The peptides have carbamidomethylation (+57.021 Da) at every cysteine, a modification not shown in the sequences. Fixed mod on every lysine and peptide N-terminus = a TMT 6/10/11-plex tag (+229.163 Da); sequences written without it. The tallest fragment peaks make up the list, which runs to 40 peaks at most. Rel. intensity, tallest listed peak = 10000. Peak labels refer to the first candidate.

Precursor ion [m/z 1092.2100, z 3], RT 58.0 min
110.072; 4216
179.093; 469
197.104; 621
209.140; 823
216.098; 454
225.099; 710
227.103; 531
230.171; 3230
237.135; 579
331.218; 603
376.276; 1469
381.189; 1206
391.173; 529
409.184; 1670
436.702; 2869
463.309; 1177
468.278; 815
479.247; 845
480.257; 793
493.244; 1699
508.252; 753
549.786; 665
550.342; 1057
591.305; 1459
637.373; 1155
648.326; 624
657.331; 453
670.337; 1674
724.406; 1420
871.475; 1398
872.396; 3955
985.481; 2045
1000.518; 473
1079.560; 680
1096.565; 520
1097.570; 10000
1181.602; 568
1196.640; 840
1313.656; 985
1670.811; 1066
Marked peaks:
y1 +K 376.28
y2 +S 463.31
y3 +S 550.34
y4 +S 637.37
y5 +S 724.41
y6 +F 871.48
y7 +E 1000.52
y8 +P 1097.57
y9 +V 1196.64
b1 +T 331.22
b2 +H 468.28
b4 +SD 670.34
b6 +SD 872.40
b6²⁺ 436.70
b7 +I 985.48
b7²⁺ 493.24
b8²⁺ +L 549.79
b10 +TN 1313.66
b10²⁺ 657.33
b13 +IED 1670.81
y8-H2O 1079.56
b9-H2O 1181.60
b9-H2O²⁺ 591.31
b10-H2O²⁺ 648.33
int. HS-CO 197.10
int. HV-CO 209.14
int. TN 216.10
int. HS 225.10
int. PE 227.10
int. HV 237.14
int. PSSH 409.18
int. PSSHV 508.25
H immonium 110.07
whole tag 230.17
Leading candidate: THSDSDILTNIEDPSSHVPEFSSSSK
Certainty: 0.99
Precursor error: +1.2 ppm
Backbone bonds with an ion: 17 of 25
Observed mass: 3273.608 Da

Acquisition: The sample comes from Mus musculus. Sample conditions: material: skeletal muscle. Digestion was done with trypsin. Instrument for these spectra: Q Exactive HF.